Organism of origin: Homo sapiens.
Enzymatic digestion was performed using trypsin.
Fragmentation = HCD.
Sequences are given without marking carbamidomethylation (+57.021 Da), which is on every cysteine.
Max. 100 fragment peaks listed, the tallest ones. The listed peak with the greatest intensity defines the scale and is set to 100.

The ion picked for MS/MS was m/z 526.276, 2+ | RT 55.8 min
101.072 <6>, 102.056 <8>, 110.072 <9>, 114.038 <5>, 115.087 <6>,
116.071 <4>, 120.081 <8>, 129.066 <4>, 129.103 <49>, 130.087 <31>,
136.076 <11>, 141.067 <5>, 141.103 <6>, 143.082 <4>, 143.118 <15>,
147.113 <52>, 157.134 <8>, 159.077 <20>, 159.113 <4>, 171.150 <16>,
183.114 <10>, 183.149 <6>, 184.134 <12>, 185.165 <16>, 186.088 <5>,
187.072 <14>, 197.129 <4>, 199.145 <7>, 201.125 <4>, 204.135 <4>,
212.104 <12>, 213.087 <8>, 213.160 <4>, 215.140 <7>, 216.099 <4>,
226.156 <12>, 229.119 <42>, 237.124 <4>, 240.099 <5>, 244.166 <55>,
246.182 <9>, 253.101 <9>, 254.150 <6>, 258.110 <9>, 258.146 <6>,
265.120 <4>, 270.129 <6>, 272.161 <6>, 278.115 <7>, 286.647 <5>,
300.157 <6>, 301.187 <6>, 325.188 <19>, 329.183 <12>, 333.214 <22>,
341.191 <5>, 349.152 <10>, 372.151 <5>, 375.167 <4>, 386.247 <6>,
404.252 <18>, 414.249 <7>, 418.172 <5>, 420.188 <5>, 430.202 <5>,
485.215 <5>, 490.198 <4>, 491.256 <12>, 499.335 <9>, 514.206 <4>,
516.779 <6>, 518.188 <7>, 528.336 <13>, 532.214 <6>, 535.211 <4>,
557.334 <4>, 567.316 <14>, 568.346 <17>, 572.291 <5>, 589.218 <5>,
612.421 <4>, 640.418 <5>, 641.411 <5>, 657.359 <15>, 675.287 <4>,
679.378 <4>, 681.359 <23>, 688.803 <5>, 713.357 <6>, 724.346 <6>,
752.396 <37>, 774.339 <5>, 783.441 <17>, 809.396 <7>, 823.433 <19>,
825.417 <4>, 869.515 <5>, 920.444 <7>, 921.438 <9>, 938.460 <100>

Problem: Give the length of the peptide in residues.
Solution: A total of 10 residues.

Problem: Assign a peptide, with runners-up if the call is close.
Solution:
1. IN[+0.9840]AANYASVK: 0.99

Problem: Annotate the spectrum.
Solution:
129.10: y1-H2O
130.09: y1-NH3
136.08: immonium Y
147.11: y1
201.13: a2
229.12: b2
246.18: y2
258.11: int N[+0.9840]AA
258.15: int ASV
272.16: a3
300.16: b3
333.21: y3
349.15: int ANY
372.15: int N[+0.9840]AAN
404.25: y4
420.19: int AANY
567.32: y5
681.36: y6
752.40: y7
823.43: y8
920.44: y9-H2O
921.44: y9-NH3
938.46: y9

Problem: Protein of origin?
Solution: Putative protein-lysine deacylase ABHD14B (ABHD14B, Q96IU4), residues 142 to 151.

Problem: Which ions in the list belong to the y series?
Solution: y1, y2, y3, y4, y5, y6, y7, y8 and y9.

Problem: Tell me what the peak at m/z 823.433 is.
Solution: The m/z 823.433 peak is y8, meaning the last 8 residues (AANYASVK), charge 1+.

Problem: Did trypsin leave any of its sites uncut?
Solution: The peptide contains none.